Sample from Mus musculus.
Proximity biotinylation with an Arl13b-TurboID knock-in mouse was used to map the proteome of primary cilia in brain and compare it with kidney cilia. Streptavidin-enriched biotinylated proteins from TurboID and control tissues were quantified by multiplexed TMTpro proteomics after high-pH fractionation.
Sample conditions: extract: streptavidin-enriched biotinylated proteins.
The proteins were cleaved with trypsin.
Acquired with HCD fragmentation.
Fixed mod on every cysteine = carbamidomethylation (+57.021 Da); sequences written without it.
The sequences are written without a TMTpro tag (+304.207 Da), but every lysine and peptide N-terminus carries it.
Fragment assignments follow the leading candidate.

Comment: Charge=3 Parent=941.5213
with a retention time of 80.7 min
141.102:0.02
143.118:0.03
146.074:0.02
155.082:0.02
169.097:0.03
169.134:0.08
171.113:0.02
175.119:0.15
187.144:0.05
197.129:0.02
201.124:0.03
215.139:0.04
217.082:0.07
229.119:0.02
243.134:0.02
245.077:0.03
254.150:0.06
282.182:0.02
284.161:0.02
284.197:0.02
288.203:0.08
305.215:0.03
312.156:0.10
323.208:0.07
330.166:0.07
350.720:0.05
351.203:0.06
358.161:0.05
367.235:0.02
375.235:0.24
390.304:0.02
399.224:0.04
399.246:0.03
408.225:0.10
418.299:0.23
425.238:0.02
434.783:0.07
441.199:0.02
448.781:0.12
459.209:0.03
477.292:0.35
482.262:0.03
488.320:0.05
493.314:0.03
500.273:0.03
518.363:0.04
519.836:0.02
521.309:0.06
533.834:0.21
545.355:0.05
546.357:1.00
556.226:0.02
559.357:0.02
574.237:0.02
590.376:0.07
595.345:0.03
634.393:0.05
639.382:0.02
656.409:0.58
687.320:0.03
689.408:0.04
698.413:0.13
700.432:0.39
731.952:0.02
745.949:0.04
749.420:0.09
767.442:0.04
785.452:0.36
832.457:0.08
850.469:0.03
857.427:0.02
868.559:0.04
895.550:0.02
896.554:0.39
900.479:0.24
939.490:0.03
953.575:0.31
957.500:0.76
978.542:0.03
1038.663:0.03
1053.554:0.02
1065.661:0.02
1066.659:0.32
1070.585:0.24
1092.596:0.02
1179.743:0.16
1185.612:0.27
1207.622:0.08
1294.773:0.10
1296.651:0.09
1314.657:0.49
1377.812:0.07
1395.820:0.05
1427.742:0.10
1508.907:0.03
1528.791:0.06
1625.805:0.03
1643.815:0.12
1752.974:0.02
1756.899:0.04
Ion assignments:
mz,ion
141.102,internal PA-CO
143.118,internal GL-CO
155.082,internal PG
169.097,internal PA
169.134,internal PV-CO
171.113,internal GL
175.119,y1
187.144,internal TI-CO
197.129,internal PV
201.124,internal LS
215.139,internal TI
217.082,internal DT
229.119,internal LD
243.134,internal IE
245.077,internal ED
254.150,internal GPV
282.182,internal PAL
284.197,internal GLL
288.203,y2
305.215,tag ion
312.156,internal LDT-H2O
330.166,internal LDT
351.203,internal PGPV
358.161,internal IED
367.235,internal PVGL
375.235,y3
390.304,a1
399.224,internal GLLD
408.225,internal PGPVG
418.299,b1
459.209,internal DTIE
488.320,y4
518.363,a2
521.309,internal PGPVGL
546.357,b2
559.357,y5
595.345,internal PVGLLD
639.382,y6-NH3
656.409,y6
700.432,b4
767.442,y7-H2O
785.452,y7
868.559,a6
896.554,b6
900.479,y8
939.490,y9-H2O
953.575,b7
957.500,y9
1038.663,a8
1053.554,y10-NH3
1066.659,b8
1070.585,y10
1179.743,b9
1185.612,y11
1294.773,b10
1296.651,y12-H2O
1314.657,y12
1377.812,b11-H2O
1395.820,b11
1427.742,y13
1508.907,b12
1528.791,y14
1625.805,y15-H2O
1643.815,y15
1752.974,b14
1756.899,y16
Match: LQPGPVGLLDTIEDLGDEPALSLR (confident, 99%)
PTMs: only the fixed ones; Chemical formula: C119[13C]7H209N29[15N]2O41; Theoretical neutral mass: 2821.5398 Da; Precursor error: +0.8 ppm; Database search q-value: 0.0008; Protein: Receptor expression-enhancing protein 2 (Reep2, Q8VCD6); Observed mass: 2821.542 Da